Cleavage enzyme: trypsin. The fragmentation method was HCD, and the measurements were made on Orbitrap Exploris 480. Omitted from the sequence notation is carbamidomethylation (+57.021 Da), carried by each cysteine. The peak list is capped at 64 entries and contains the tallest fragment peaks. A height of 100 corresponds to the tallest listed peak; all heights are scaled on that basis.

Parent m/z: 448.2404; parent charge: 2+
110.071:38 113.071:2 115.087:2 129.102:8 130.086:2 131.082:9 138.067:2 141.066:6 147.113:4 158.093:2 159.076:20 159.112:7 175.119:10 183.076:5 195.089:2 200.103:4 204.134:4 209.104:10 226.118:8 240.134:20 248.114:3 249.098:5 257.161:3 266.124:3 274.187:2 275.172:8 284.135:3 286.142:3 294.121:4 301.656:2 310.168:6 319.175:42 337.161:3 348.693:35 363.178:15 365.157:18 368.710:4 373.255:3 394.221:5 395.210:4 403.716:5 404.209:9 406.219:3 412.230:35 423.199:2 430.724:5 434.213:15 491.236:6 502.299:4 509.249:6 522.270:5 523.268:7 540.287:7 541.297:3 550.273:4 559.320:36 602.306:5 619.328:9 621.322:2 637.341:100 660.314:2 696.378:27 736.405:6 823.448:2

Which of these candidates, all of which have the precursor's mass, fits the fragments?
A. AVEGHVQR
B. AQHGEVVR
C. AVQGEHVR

B
For the b and y ions, the match counts are 1 for A, 9 for B and 3 for C.

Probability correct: 95%
Ions assigned: 110.071: Imm-H, 158.093: y1-17, 175.119: y1, 183.076: b2-17, 200.103: b2, 257.161: y2-17, 274.187: y2, 286.142: int(GEV), 337.161: b3, 348.693: y6^2, 373.255: y3, 403.716: y7-18^2, 404.209: y7-17^2, 423.199: int(HGEV), 502.299: y4, 559.320: y5, 696.378: y6
Likely also present: ASVPQHAGK (2+), giving 147.113: y1, 159.076: b2, 204.134: y2, 275.172: y3, 412.230: y4, 540.287: y5, 637.341: y6, 736.405: y7